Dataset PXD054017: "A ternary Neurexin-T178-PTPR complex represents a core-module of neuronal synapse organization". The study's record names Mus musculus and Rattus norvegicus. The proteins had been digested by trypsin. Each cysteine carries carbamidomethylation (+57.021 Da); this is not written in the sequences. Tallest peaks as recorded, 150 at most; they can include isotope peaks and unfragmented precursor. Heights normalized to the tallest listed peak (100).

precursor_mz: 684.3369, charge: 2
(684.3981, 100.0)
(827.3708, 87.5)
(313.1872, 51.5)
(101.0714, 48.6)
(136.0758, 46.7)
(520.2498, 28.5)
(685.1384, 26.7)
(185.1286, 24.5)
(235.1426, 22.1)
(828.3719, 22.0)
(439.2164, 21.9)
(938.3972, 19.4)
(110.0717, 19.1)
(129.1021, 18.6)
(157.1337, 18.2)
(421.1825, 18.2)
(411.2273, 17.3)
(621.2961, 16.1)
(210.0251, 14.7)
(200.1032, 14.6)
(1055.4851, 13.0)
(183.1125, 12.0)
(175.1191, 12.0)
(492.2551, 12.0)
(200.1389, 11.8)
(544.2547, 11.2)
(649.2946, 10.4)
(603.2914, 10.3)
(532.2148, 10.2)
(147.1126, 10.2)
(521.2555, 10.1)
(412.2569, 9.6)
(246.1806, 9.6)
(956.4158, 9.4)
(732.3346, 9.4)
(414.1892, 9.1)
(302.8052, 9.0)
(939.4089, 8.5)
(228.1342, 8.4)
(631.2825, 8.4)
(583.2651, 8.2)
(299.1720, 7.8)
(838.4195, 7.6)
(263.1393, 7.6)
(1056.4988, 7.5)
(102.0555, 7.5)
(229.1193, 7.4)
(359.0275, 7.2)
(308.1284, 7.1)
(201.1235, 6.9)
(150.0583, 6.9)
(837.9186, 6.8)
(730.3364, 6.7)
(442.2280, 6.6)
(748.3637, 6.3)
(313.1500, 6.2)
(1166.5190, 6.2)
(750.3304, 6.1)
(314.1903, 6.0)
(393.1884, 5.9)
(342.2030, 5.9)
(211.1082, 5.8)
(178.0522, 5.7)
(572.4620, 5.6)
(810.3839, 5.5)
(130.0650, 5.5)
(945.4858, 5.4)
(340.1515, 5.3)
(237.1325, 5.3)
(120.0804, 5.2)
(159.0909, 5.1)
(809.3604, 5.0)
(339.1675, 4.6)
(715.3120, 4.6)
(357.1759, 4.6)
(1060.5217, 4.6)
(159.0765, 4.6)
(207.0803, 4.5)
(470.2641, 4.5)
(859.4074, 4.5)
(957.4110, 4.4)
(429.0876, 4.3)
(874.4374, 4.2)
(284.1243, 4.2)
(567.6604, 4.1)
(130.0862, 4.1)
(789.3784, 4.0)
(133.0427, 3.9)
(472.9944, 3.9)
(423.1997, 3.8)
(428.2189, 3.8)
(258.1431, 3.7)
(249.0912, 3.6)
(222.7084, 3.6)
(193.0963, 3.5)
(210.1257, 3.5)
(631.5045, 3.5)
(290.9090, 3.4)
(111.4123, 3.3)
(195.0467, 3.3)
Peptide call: LAQVEPGEHVTGM
How sure: secure, 99%
PTMs: none
Share of listed intensity explained: 44%
Backbone bonds with an ion: 8 of 12
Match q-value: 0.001
Specificity: one end was not made by the enzyme
Annotation: y8 = 827.3708 | b3 = 313.1872 | Q immonium = 101.0714 | internal PGEHV = 520.2498 | b2 = 185.1286 | y8 iso1 = 828.3719 | y9-H2O = 938.3972 | H immonium = 110.0717 | a2 = 157.1337 | internal PGEH = 421.1825 | internal PGEHVT = 621.2961 | y10 = 1055.4851 | y5 = 544.2547 | internal PGEHV iso1 = 521.2555 | b4 = 412.2569 | y9 = 956.4158 | y8²⁺ = 414.1892 | y9-H2O iso1 = 939.4089 | y11-H2O²⁺ = 583.2651 | internal AQV = 299.1720 | E immonium = 102.0555 | y3 = 308.1284 | y1 = 150.0583 | y11-NH3 = 1166.5190 | b3 iso1 = 314.1903 | y8-H2O = 809.3604 | internal QVE-H2O = 339.1675 | internal QVE = 357.1759 | y2 = 207.0803 | y9 iso1 = 957.4110 | internal EPG = 284.1243 | internal GEHV = 423.1997 | internal VTG = 258.1431